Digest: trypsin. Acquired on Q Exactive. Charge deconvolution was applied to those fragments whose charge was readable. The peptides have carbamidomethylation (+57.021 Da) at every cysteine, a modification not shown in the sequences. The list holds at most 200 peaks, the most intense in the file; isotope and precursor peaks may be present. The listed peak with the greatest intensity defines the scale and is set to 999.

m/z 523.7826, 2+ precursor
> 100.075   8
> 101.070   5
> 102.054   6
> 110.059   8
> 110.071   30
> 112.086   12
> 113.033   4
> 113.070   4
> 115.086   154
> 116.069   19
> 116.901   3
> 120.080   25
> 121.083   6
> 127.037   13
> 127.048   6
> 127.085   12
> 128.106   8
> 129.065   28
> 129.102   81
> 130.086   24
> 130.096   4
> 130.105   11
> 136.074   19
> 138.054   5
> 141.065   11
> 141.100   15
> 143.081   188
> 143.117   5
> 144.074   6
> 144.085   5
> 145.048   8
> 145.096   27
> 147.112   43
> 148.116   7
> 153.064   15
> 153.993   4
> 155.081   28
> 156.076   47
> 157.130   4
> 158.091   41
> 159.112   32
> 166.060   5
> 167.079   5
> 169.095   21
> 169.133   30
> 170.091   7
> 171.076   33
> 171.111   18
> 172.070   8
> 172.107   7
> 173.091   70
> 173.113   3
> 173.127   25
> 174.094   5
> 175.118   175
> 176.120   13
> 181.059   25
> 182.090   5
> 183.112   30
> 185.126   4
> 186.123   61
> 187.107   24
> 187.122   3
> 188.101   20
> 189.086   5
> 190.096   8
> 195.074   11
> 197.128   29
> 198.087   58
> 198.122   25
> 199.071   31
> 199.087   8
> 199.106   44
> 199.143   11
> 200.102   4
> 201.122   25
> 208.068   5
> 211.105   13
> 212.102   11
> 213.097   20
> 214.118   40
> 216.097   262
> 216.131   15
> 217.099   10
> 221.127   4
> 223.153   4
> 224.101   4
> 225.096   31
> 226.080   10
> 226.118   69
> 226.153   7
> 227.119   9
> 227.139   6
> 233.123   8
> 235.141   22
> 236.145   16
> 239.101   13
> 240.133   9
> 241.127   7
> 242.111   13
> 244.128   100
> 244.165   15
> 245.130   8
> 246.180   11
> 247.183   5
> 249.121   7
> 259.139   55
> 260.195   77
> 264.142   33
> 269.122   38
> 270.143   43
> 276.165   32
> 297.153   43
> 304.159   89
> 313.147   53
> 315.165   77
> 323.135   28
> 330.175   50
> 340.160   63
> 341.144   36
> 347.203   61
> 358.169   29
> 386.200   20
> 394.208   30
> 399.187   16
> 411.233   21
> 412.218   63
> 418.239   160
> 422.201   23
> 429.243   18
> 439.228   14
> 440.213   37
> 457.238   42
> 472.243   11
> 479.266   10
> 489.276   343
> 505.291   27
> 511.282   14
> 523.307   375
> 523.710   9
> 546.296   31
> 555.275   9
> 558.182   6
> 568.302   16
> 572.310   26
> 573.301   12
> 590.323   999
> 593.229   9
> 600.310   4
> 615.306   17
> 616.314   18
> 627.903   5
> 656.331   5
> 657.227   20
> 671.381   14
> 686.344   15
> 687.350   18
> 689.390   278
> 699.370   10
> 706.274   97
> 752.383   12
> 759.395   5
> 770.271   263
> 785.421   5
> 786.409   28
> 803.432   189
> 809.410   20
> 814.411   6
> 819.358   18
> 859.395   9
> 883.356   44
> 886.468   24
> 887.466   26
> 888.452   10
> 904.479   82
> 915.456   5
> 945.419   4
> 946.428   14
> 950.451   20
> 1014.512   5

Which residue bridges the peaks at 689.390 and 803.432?
The peaks are 114.042 apart, matching asparagine (N) with residue mass 114.043.

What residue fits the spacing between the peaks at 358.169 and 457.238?
Gap 99.069: valine (V), residue mass 99.068.

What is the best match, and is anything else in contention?
AATNVTAAATR - 99%

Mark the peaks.
175.118 [y1 +R] | 276.165 [y2 +T] | 347.203 [y3 +A] | 418.239 [y4 +A] | 489.276 [y5 +A] | 590.323 [y6 +T] | 689.390 [y7 +V] | 803.432 [y8 +N] | 904.479 [y9 +T] | 143.081 [b2 +AA] | 244.128 [b3 +T] | 358.169 [b4 +N] | 457.238 [b5 +V] | 158.091 [y1-17] | 259.139 [y2-17] | 330.175 [y3-17] | 572.310 [y6-18] | 573.301 [y6-17] | 671.381 [y7-18] | 785.421 [y8-18] | 786.409 [y8-17] | 886.468 [y9-18] | 226.118 [b3-18] | 340.160 [b4-18] | 341.144 [b4-17] | 439.228 [b5-18] | 440.213 [b5-17] | 115.086 [a2] | 216.131 [a3] | 429.243 [a5] | 145.096 [AT-28 internal] | 155.081 [AT-18 internal] | 173.091 [AT internal] | 173.127 [VT-28 internal] | 183.112 [VT-18 internal] | 186.123 [NV-28 internal] | 188.101 [TN-28 internal] | 198.087 [TN-18 internal] | 201.122 [VT internal] | 214.118 [NV internal] | 216.097 [TN internal] | 297.153 [TNV-18 internal] | 315.165 [TNV internal] | 386.200 [ATNV internal] | 112.086 [immonium R-17] | 144.085 [b2 M+1] | 174.094 [AT internal M+1] | 176.120 [y1 M+1] | 217.099 [TN internal M+1] | 227.119 [b3-18 M+1] | 245.130 [b3 M+1] | 887.466 [y9-18 M+1]